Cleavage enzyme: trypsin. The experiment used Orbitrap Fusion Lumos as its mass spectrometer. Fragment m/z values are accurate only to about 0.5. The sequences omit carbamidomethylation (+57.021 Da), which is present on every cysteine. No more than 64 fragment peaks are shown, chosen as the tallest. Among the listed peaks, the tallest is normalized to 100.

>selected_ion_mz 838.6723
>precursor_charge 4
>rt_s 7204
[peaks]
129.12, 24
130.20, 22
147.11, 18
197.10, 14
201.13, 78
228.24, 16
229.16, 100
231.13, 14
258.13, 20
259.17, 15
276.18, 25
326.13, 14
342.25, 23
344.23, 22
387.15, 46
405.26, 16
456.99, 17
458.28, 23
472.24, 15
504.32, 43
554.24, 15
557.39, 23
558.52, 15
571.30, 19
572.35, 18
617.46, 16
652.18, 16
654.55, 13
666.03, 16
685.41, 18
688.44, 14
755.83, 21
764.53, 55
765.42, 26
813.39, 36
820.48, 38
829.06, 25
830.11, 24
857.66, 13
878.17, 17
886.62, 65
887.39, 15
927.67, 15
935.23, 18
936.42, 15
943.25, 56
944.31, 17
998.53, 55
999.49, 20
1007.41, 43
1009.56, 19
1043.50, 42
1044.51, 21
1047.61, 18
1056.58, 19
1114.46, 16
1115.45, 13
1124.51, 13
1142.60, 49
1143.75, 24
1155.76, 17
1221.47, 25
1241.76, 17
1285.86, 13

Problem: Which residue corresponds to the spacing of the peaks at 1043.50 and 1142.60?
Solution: gap=99.10; residue=valine (V); residue mass=99.07

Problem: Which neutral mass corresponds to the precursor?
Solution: 3350.660 Da, found by subtracting 1.00728 from the m/z and multiplying the difference by 4.

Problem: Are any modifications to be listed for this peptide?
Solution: Yes, as follows: phosphorylation on S19.

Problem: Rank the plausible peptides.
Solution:
- VELTEIKDDVVQLDEPQFS[Phospho]RNQAIVEEK: almost certain, 99%

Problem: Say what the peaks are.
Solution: y1-H2O at 129.12, y1 at 147.11, a2 at 201.13, b2 at 229.16, y2-H2O at 258.13, y2 at 276.18, b3 at 342.25, y3 at 405.26, y4 at 504.32, b5-H2O at 554.24, y5 at 617.46, b6 at 685.41, y6 at 688.44, y13-H3PO4++ or y19-H2O+++ at 764.53, y14-H3PO4++ at 829.06, y14++ at 878.17, y15-H3PO4++ at 886.62, y16-H3PO4++ at 943.25, b9 at 1043.50, b9 isotope at 1044.51, b10 at 1142.60, b10 isotope at 1143.75, b11 at 1241.76

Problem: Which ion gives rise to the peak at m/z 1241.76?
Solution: Peak m/z 1241.76 -> b11: the first 11 residues (VELTEIKDDVV), charge 1+.

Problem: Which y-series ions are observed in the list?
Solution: y1, y2, y3, y4, y5, y6 and y14.

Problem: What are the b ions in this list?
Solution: b2, b3, b6, b9, b10 and b11.